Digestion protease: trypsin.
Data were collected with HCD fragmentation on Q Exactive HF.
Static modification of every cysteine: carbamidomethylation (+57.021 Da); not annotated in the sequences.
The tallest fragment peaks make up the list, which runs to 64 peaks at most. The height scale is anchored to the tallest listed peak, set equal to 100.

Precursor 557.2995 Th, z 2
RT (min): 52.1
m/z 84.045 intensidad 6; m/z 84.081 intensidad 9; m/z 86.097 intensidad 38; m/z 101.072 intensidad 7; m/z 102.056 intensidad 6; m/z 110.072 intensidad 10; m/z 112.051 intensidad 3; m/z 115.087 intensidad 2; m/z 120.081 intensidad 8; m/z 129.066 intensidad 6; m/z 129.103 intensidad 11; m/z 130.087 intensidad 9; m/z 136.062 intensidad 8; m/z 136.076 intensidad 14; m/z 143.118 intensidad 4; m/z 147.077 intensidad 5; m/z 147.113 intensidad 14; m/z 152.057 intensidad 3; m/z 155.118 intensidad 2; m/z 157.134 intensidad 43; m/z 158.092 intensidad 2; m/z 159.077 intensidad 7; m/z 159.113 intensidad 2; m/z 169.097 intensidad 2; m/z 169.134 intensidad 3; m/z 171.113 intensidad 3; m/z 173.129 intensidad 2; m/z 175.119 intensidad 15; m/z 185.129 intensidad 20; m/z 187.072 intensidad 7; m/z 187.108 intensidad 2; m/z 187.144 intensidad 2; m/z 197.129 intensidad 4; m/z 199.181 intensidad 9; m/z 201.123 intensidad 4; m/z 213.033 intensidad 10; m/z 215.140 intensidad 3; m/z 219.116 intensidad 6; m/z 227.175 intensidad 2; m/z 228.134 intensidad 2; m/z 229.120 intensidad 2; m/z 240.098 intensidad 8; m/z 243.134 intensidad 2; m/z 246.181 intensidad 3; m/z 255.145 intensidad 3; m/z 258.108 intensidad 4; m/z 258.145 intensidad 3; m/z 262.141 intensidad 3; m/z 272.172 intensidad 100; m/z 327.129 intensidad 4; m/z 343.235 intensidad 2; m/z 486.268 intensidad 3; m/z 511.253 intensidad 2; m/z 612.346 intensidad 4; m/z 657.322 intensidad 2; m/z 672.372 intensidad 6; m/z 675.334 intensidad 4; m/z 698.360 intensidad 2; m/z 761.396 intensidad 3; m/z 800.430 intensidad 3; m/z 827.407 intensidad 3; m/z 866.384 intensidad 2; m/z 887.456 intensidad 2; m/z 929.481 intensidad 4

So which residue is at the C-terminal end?
The residue is arginine (R).

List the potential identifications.
AIEQSVVDPR [99%]

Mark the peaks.
84.05 = immonium E-H2O, 86.10 = immonium L/I, 101.07 = immonium Q, 102.06 = immonium E, 157.13 = a2, 158.09 = y1-NH3, 159.11 = internal-SV-CO, 169.10 = internal-SV-H2O, 175.12 = y1, 185.13 = b2, 187.11 = internal-SV, 215.14 = internal-IE-CO, 240.10 = internal-EQ-H2O, 243.13 = internal-IE, 255.15 = y2-NH3, 258.11 = internal-EQ, 272.17 = y2, 486.27 = y4, 511.25 = b5-H2O, 672.37 = y6, 800.43 = y7

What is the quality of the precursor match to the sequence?
The m/z calculates to 557.2986, so the error is +1.7 ppm.

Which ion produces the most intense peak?
The ion y2 gives the peak at m/z 272.172; it corresponds to the last 2 residues (PR), charge 1+.

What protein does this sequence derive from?
Zinc finger protein lin-13 (lin-13, Q11107, Caenorhabditis elegans), residues 1083 to 1092.

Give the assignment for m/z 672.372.
m/z 672.372 is y6: the last 6 residues (SVVDPR), charge 1+.